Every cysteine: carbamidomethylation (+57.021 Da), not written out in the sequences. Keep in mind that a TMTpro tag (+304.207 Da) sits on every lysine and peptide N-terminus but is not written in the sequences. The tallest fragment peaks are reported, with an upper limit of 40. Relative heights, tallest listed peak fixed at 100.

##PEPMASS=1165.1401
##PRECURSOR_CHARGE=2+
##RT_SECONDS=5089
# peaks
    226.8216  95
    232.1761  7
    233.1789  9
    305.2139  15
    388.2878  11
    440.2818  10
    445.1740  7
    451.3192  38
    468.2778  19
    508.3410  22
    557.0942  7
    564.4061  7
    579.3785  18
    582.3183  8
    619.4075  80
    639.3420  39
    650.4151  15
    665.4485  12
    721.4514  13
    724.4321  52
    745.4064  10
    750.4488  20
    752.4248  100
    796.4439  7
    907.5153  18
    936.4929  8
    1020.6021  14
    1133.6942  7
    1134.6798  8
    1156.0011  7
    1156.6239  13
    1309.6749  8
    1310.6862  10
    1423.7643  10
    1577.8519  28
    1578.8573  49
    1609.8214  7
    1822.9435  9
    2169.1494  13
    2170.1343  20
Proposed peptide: YNGIPSMEILGEAAAGK (prob. 99%)
Mods: only the fixed ones; Mass error: +0.5 ppm; Matched intensity: 59%; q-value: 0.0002; Precursor neutral mass: 2328.266 Da; Stretches of unproven order: P5-E8, G11-E12
Fragment annotation: 305.2139 intact tag | 440.2818 a1 | 445.1740 internal-PSME | 451.3192 y1 | 468.2778 b1 | 508.3410 y2 | 579.3785 y3 | 582.3183 b2 | 639.3420 b3 | 650.4151 y4 | 721.4514 y5 | 724.4321 a4 | 752.4248 b4 | 907.5153 y7 | 1020.6021 y8 | 1133.6942 y9 | 1156.6239 prec-NH3 2+ | 1309.6749 b9 | 1310.6862 b9 iso1 | 1577.8519 y13 | 1578.8573 y13 iso1

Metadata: The protease used was trypsin. Spectra were acquired on Orbitrap Fusion Lumos.